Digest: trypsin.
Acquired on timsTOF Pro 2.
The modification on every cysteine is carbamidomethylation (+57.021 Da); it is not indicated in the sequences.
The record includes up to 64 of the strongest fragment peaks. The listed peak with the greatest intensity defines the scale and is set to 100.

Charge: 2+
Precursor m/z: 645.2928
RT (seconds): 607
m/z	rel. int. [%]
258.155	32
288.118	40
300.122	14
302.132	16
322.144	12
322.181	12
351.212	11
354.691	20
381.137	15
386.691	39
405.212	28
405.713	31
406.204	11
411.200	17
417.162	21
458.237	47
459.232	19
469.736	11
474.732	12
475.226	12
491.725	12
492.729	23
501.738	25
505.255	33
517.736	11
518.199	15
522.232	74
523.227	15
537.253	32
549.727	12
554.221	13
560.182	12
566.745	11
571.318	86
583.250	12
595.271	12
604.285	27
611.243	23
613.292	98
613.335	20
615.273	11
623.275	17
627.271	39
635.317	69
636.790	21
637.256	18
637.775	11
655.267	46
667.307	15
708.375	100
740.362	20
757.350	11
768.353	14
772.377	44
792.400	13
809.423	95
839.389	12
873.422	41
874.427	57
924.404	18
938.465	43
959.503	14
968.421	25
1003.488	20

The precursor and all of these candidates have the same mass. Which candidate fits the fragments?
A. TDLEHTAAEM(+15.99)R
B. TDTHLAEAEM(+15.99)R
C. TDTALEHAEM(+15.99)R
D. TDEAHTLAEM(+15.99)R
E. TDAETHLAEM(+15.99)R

E fits best. Matches among the b and y ions: 5 for A, 5 for B, 5 for C, 10 for D and 14 for E.

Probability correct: 0.99
Matched peaks: 522.232 [y4+]; 635.317 [y5+]; 772.377 [y6+]; 386.691 [y6++]; 873.422 [y7+]; 501.738 [y8++]; 537.253 [y9++]; 288.118 [b3+]; 417.162 [b4+]; 518.199 [b5+]; 655.267 [b6+]; 768.353 [b7+]; 839.389 [b8+]; 968.421 [b9+]; 258.155 [y2-CH4SO+]; 458.237 [y4-CH4SO+]; 571.318 [y5-CH4SO+]; 708.375 [y6-CH4SO+]; 354.691 [y6-CH4SO++]; 809.423 [y7-CH4SO+]; 938.465 [y8-CH4SO+]; 469.736 [y8-CH4SO++]; 492.729 [y8-H2O++]; 505.255 [y9-CH4SO++]; 637.256 [b6-H2O+]; 411.200 [b8-H2O++]; 627.271 [a6+]; 613.292 [parent-CH4SO++]; 636.790 [parent-NH3++]; 302.132 [AET internal]